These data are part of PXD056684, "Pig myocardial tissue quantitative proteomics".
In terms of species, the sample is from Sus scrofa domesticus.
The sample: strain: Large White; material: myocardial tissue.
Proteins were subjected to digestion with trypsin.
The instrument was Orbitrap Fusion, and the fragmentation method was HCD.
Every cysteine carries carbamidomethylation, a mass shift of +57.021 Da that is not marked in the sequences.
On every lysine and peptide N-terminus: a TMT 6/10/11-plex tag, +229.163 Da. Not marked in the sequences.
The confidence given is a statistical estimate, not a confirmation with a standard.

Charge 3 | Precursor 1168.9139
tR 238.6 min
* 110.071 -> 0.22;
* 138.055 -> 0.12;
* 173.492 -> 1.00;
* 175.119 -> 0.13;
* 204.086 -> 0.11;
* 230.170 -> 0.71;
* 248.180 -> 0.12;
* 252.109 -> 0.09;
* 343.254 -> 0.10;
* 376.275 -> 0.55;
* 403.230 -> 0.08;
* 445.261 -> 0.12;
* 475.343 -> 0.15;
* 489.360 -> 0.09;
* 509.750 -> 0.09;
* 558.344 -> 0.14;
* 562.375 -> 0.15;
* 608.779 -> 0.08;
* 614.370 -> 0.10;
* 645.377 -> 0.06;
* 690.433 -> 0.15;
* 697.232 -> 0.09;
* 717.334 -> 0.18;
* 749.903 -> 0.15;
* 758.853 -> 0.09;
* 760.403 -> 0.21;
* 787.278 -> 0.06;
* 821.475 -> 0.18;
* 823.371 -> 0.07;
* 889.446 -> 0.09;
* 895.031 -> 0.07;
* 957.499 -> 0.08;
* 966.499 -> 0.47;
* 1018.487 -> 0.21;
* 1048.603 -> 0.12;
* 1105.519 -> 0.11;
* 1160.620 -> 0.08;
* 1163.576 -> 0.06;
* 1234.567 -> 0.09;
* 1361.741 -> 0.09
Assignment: TNISDEESEQATEMLVHNAQNLMQSVK 99%
Elemental formula: C140[13C]8H244N38[15N]2O53S2
Theoretical neutral mass: 3503.7278 Da
Mass error: -2.3 ppm
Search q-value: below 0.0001
Source protein: Vinculin (VCL, P26234)
Residues: 1078-1104
Protein's organism: Sus scrofa
Measured neutral mass: 3503.720 Da
Order not shown by the fragments: T1-N2, Q10-V16, N18-Q20, N21-L22
Peak assignments: 376.275 is y1 +K; 475.343 is y2 +V; 562.375 is y3 +S; 690.433 is y4 +Q; 821.475 is y5 +M; 1048.603 is y7 +NL; 1361.741 is y10 +NAQ; 749.903 is y11 2+ +H; 445.261 is b2 +TN; 558.344 is b3 +I; 645.377 is b4 +S; 760.403 is b5 +D; 889.446 is b6 +E; 1018.487 is b7 +E; 1105.519 is b8 +S; 1234.567 is b9 +E; 252.109 is HN internal; 110.071 is immonium H; 230.170 is tag ion